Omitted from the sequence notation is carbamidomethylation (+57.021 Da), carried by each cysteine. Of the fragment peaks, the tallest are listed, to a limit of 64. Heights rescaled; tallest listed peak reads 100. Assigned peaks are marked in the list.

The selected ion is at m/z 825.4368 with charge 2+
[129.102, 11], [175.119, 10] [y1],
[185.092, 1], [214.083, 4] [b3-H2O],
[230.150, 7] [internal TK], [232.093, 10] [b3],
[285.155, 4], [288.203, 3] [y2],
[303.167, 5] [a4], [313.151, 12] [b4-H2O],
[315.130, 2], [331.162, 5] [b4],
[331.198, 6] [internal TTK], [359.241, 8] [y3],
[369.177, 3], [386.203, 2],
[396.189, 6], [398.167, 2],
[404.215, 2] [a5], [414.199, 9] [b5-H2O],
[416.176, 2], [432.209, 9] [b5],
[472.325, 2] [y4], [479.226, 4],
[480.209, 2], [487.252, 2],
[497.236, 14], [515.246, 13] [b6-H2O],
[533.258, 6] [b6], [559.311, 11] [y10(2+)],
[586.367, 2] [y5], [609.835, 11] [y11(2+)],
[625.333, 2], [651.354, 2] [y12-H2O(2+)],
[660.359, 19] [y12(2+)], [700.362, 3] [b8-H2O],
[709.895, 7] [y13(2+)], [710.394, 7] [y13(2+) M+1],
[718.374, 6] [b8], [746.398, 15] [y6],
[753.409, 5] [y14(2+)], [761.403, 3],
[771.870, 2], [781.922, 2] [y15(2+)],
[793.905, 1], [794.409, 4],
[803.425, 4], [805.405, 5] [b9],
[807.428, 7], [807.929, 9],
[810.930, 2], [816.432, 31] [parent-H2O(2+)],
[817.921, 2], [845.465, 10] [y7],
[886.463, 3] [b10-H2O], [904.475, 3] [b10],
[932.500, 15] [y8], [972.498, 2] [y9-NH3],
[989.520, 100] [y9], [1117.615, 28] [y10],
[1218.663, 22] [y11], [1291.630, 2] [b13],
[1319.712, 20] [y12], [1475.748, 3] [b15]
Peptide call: SGSVTTKGSVCNIALR (prob. 99%)
Calculated monoisotopic mass: 1648.8567 Da | Share of listed intensity explained: 83% | Residues whose order the peaks leave open: none

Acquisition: Recorded for this sample: run type: standard. Fragmentation = HCD. Source: synthetic peptides.